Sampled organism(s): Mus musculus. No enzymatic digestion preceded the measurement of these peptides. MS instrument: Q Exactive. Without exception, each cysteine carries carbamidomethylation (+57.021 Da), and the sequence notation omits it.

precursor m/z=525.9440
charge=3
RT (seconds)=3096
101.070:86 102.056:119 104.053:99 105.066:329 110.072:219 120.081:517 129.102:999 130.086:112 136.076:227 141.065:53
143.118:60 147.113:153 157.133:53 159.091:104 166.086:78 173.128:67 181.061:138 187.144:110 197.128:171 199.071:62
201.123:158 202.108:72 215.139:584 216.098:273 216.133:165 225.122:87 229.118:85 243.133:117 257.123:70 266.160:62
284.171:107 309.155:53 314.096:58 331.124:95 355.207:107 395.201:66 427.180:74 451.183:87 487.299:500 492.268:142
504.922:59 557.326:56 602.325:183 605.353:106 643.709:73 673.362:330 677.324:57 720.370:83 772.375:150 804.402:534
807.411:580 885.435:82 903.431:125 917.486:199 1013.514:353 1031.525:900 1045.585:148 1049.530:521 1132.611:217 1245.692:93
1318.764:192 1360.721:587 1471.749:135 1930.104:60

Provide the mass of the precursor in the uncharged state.
1574.810 Da, found by subtracting 1.00728 from the m/z and multiplying the difference by 3.

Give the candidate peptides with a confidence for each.
SQDLSKIMADIRAQ [0.99]

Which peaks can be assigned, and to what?
101.070 (immonium Q), 104.053 (immonium M), 199.071 (b2-NH3), 216.098 (b2), 314.096 (b3-NH3), 331.124 (b3), 427.180 (b4-NH3), 487.299 (y4), 602.325 (y5), 673.362 (y6), 804.402 (y7), 917.486 (y8), 1045.585 (y9), 1132.611 (y10), 1245.692 (y11), 1360.721 (y12), 1471.749 (y13-NH3)

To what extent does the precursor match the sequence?
Calculation gives m/z 525.9435, hence an error of +1.0 ppm.